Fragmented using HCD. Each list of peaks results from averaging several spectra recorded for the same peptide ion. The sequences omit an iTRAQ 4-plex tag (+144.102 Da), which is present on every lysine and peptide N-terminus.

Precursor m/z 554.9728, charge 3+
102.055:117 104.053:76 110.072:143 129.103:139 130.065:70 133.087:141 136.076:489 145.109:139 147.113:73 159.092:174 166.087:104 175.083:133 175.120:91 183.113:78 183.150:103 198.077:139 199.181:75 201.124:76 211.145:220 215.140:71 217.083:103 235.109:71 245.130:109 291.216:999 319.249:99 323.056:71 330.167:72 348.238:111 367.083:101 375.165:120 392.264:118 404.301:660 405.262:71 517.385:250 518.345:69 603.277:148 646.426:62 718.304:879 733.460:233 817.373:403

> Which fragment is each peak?
- 291.216: y1+
- 404.301: y2+
- 517.385: y3+
- 646.426: y4+
- 733.460: y5+
- 375.165: b2+
- 603.277: b4+
- 718.304: b5+
- 817.373: b6+
- 183.113: internal-LS-H2O
- 201.124: internal-LS
- 217.083: internal-SE
- 330.167: internal-LSE
- 102.055: immonium E
- 145.109: intact tag

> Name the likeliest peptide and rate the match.
#1 DDIDDVLSEIIK, probability 99%

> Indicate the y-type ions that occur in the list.
y1, y2, y3, y4 and y5.

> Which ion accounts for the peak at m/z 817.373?
The peak at m/z 817.373 comes from b6+, that is, the first 6 residues (DDIDDV), charge 1+.

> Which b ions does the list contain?
b2, b4, b5 and b6.